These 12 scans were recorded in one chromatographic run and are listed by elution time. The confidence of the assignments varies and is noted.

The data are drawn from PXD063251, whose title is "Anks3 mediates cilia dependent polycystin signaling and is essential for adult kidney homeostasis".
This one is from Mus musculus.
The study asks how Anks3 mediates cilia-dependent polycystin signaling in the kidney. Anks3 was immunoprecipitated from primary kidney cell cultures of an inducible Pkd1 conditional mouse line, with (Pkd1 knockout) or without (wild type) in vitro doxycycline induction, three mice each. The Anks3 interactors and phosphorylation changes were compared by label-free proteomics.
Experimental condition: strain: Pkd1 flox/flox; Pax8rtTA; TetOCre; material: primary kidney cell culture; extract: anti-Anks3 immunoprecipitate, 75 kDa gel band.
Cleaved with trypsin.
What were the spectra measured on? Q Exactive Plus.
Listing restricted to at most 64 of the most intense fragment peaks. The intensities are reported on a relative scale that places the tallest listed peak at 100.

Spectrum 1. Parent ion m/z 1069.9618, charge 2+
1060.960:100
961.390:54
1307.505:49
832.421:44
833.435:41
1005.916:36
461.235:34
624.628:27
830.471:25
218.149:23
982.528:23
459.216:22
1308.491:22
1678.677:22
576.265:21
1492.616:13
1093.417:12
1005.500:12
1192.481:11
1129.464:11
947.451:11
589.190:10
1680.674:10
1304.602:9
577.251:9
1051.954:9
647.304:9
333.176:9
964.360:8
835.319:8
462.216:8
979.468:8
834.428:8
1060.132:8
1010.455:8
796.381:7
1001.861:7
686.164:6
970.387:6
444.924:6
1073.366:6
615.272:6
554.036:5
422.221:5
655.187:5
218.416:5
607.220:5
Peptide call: not identified

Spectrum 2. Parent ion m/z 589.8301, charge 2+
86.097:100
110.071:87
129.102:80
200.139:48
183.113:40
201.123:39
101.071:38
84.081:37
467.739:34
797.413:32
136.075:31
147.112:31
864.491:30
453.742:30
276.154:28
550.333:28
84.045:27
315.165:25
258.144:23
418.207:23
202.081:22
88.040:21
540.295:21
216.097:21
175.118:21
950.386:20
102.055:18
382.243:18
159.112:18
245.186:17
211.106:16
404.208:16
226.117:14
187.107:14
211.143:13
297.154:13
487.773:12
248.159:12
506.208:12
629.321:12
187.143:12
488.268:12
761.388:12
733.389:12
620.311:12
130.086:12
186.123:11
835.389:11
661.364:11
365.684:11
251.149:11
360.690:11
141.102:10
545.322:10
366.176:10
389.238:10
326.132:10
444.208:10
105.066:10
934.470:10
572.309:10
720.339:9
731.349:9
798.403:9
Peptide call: VSQGKEPAHLL (prob. 99%)
Marked peaks: Imm-E-H2O = 84.05; Imm-K-NH3 = 84.08; Imm-L/I = 86.10; Imm-Q = 101.07; Imm-E = 102.06; Imm-H = 110.07; a2 = 159.11; b2 = 187.11; y2 = 245.19; b3-H2O = 297.15; b3 = 315.17; y3 = 382.24; b9++ = 467.74; y9-H2O++ = 487.77; y9-NH3++ = 488.27; y10++ = 540.30; y5 = 550.33; b6 = 629.32; y6-H2O = 661.36; b8 = 797.41; y8 = 864.49; b9 = 934.47

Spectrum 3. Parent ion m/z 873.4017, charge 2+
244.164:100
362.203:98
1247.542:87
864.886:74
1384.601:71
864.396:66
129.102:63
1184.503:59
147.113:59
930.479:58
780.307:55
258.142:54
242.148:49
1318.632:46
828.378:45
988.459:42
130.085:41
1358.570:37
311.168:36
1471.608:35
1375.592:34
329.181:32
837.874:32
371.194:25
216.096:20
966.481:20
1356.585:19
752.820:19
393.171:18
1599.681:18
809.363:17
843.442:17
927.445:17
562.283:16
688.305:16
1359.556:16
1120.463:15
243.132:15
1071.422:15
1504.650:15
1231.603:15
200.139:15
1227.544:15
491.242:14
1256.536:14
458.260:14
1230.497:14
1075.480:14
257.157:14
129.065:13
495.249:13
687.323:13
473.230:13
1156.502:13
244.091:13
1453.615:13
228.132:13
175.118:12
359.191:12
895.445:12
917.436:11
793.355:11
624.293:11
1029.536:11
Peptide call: AGLEQGSDAGYLAESQK with a sodium ion in place of a proton (+21.982 Da) (unlocalised) (prob. 90%)
Marked peaks: b2 = 129.07; y1-H2O = 129.10; y1-NH3 = 130.09; y1 = 147.11; int. SQ = 216.10; b3 = 242.15; int. LE = 243.13; y2-H2O = 257.16; y2-NH3 = 258.14; y3 = 362.20; b4 = 371.19; y4-H2O = 473.23; y4 = 491.24; y5 = 562.28; y13++ = 688.31; y14++ = 752.82; b8 = 780.31; y15++ = 809.36; y16++ = 837.87; parent-H2O++ = 864.40; parent-NH3++ = 864.89; y8 = 895.45; y9 = 966.48; b11 = 1071.42; b12 = 1184.50; y12-NH3 = 1230.50; y12 = 1247.54; a14 = 1356.59; y13-NH3 = 1358.57; y13 = 1375.59; b14 = 1384.60; b15-H2O = 1453.62; b15 = 1471.61; y14 = 1504.65; b16 = 1599.68

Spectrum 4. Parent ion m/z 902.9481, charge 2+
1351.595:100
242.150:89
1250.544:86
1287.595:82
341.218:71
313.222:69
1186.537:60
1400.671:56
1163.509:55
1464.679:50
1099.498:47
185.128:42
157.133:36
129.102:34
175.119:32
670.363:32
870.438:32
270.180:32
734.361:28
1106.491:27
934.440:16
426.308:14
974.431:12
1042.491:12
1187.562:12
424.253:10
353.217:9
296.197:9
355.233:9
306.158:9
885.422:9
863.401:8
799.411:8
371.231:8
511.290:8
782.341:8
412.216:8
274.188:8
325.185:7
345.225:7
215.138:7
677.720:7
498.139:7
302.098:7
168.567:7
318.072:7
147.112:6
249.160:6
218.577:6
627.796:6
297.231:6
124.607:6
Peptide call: AIGVLTSGGDAQ(deam)GM(ox)NAAVR (prob. 95%)
Marked peaks: a2 = 157.13; y1 = 175.12; b2 = 185.13; int. LT = 215.14; b3 = 242.15; int. IGV = 270.18; y2 = 274.19; a4 = 313.22; b4 = 341.22; y3 = 345.23; int. GVLT = 371.23; y7-CH4SO = 670.36; y7 = 734.36; y8-CH4SO = 799.41; y8 = 863.40; y9-CH4SO = 870.44; y9 = 934.44; y11-CH4SO = 1042.49; y11 = 1106.49; y12 = 1163.51; y13-CH4SO = 1186.54; y13 = 1250.54; y14-CH4SO = 1287.60; y14 = 1351.60; y15-CH4SO = 1400.67; y15 = 1464.68

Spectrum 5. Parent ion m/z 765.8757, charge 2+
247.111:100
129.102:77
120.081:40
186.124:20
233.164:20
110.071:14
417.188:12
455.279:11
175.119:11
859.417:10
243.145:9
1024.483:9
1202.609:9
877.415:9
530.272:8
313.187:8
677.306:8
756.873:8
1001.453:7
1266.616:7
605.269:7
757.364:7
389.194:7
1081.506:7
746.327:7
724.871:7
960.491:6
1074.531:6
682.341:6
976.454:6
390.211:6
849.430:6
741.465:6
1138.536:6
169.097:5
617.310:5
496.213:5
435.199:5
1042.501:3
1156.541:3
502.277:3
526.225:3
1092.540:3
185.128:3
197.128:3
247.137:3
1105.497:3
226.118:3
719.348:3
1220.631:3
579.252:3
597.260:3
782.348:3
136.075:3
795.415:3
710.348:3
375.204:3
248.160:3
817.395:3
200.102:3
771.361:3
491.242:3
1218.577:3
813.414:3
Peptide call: EPAHLM(ox)SLFGGKPM (prob. 90%)
Marked peaks: Imm-H = 110.07; Imm-F = 120.08; int. PA = 169.10; int. GK = 186.12; int. GGK = 243.15; y2 = 247.11; y3 = 375.20; int. FGGK = 390.21; b4-H2O = 417.19; b4 = 435.20; b5-H2O = 530.27; y11++ = 617.31; b6-H2O = 677.31; b13-H2O++ = 682.34; parent-H2O++ = 756.87; parent-NH3++ = 757.36; b7 = 782.35; b8-H2O = 877.42; b9-H2O = 1024.48; b9 = 1042.50; b10-H2O = 1081.51; b11-CH4SO = 1092.54; b11-H2O = 1138.54; b11 = 1156.54; b12-H2O = 1266.62

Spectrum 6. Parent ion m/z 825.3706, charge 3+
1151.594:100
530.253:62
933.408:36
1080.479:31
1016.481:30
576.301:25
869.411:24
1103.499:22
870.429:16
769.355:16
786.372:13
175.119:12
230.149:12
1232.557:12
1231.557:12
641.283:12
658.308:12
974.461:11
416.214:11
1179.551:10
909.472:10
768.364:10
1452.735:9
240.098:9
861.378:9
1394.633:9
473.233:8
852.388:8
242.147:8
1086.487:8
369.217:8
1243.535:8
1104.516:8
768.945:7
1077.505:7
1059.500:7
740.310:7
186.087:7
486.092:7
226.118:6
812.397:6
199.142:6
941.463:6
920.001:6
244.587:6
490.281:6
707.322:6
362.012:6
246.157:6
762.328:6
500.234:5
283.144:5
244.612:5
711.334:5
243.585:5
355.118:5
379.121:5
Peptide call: none found

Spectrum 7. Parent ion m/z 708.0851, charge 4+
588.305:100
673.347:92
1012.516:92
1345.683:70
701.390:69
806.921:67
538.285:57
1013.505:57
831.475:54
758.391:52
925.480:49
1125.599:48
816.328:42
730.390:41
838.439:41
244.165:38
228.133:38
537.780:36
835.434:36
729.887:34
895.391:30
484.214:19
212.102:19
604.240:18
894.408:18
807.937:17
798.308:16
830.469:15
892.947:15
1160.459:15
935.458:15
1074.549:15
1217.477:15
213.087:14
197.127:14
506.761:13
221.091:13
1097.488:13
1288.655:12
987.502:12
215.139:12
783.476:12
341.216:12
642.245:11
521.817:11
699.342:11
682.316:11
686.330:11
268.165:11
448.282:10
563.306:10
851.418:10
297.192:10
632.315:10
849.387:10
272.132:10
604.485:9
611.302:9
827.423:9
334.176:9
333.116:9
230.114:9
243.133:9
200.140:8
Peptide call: NW(diox)RDPDQTDGPGLGYLSSHIANVER (prob. 85%); alternatively other (prob. 15%)
Marked peaks: int. GPG = 212.10; int. DP = 213.09; int. GY = 221.09; int. GLG = 228.13; int. QT = 230.11; int. PGL = 268.17; b2 = 333.12; int. LGY = 334.18; int. RDPD = 484.21; y9++ = 506.76; y15+++ = 538.29; y10++ = 563.31; y5 = 588.31; b4 = 604.24; y12++ = 673.35; y6 = 701.39; y13++ = 729.89; y13++ 13C = 730.39; y14++ = 758.39; b6-H2O = 798.31; y15++ = 806.92; b6 = 816.33; y16++ = 835.43; y7 = 838.44; y17++ = 892.95; y8 = 925.48; y9 = 1012.52; y10 = 1125.60; b9 = 1160.46; b10 = 1217.48; y11 = 1288.66; y12 = 1345.68

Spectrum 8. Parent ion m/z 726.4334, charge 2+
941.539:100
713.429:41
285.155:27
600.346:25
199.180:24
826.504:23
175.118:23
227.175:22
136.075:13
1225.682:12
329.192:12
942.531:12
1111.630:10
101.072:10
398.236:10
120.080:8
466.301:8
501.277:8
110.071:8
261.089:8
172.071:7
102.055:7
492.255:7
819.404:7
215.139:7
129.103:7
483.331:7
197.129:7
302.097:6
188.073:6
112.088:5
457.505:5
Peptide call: LLNGIN(deam)IIVATPGR (prob. 99%)
Marked peaks: Imm-R-NH3 = 112.09; int. NG = 172.07; y1 = 175.12; a2 = 199.18; b2 = 227.18; int. LNG = 285.16; y3 = 329.19; b4 = 398.24; y5 = 501.28; y6 = 600.35; y7 = 713.43; y8 = 826.50; y9 = 941.54; y11 = 1111.63; y12 = 1225.68

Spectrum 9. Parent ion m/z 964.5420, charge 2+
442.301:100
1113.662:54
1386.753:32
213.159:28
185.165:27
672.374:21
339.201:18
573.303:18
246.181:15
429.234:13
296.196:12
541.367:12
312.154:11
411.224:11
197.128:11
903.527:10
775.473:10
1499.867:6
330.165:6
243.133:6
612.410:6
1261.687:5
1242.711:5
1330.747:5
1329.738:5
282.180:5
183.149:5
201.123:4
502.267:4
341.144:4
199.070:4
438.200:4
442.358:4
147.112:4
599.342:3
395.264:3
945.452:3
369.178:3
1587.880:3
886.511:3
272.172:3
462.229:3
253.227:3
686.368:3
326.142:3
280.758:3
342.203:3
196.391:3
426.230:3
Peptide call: VLQ(deam)SLGSEPIQYAVPVVK (prob. 99%)
Marked peaks: y1 = 147.11; a2 = 185.17; int. VP = 197.13; int. SL = 201.12; b2 = 213.16; int. LQ(deam) = 243.13; y2 = 246.18; int. VPV = 296.20; int. LQ(deam)S-H2O = 312.15; int. LQ(deam)S = 330.17; int. PIQ = 339.20; b3 = 342.20; int. VPVV = 395.26; b4-H2O = 411.22; b4 = 429.23; y4 = 442.30; int. PIQY = 502.27; y5 = 541.37; int. PIQYA = 573.30; b6 = 599.34; y6 = 612.41; int. PIQYAV = 672.37; b7 = 686.37; y7 = 775.47; y8-NH3 = 886.51; y8 = 903.53; y10 = 1113.66; y11 = 1242.71; y12 = 1329.74; y12 13C = 1330.75; y13 = 1386.75; y14 = 1499.87

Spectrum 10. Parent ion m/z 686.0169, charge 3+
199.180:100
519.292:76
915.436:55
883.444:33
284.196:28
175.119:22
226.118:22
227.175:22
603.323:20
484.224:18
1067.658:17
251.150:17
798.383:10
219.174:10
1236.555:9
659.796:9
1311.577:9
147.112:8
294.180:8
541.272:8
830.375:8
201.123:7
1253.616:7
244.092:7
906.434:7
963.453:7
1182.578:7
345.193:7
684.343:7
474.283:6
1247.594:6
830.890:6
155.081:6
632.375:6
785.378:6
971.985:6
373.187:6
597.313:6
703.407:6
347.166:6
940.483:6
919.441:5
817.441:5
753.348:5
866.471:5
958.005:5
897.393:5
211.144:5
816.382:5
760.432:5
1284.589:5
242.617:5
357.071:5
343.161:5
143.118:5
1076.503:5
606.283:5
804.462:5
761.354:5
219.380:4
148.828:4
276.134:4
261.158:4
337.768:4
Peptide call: IIGLDQVAGM(ox)SETALPGAFK + a sodium ion in place of a proton (+21.982 Da) (site open) (prob. 90%)
Marked peaks: y1 = 147.11; int. PG = 155.08; a2 = 199.18; int. LP = 211.14; int. PGA = 226.12; b2 = 227.18; int. GAF = 276.13; b3 = 284.20; y2 = 294.18; int. PGAF = 373.19; y5 = 519.29; y6 = 632.38; y7 = 703.41; y8 = 804.46; y18-CH4SO++ = 883.44; y18-H2O++ = 906.43; y18++ = 915.44; y19++ = 971.99

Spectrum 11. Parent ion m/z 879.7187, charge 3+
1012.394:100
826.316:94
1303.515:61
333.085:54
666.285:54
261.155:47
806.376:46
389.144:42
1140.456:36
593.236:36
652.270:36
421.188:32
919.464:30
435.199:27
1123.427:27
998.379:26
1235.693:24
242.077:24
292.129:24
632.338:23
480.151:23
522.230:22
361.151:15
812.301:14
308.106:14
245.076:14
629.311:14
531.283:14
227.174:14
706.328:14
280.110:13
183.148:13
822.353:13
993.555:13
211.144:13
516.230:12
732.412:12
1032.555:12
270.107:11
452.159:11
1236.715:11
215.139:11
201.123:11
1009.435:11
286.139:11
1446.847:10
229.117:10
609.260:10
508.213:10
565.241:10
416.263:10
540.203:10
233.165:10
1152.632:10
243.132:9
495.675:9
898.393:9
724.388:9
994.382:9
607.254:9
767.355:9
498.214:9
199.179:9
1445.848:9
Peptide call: GDC(cam)FIIDLGTEIYQWC(cam)GSSC(pam)NK (prob. 90%)
Marked peaks: int. II-CO = 199.18; int. ID-CO = 201.12; int. EI-CO = 215.14; int. II = 227.17; int. ID = 229.12; int. EI = 243.13; y2 = 261.16; int. C(cam)F-CO = 280.11; int. DLG = 286.14; int. YQ = 292.13; int. C(cam)F = 308.11; b3 = 333.09; int. C(cam)FI = 421.19; y3 = 435.20; a4 = 452.16; b4 = 480.15; y4 = 522.23; a5 = 565.24; b5 = 593.24; y5 = 609.26; y10++ = 652.27; y6 = 666.29; b6 = 706.33; y7 = 826.32; y8-H2O = 994.38; y8 = 1012.39; y9-NH3 = 1123.43; y9 = 1140.46; y10 = 1303.52

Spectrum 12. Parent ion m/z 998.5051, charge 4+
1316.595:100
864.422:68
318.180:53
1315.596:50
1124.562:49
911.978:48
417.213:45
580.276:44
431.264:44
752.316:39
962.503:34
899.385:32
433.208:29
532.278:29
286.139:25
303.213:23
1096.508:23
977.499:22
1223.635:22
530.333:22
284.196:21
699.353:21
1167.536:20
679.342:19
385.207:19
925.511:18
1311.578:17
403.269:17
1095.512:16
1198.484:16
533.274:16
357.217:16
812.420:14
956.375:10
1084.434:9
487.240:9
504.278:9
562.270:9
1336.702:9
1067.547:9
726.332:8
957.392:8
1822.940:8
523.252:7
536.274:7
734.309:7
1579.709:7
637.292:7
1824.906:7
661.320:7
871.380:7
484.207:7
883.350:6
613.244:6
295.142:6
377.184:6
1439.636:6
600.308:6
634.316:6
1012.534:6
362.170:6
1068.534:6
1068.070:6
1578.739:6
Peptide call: FVALVPQEEELDDQNIQVTPGGFQLVFLPYADDKR (prob. 90%)
Marked peaks: int. VAL = 284.20; y2 = 303.21; b3 = 318.18; a4 = 403.27; b4 = 431.26; b5 = 530.33; y4 = 533.27; int. PGGFQL = 600.31; int. PQEEE = 613.24; int. PQEEEL = 726.33; y7 = 864.42; y16++ = 911.98; y17++ = 962.50; y8 = 977.50; y19-NH3++ = 1067.55; y9 = 1124.56; y10 = 1223.64; y11 = 1336.70; y16 = 1822.94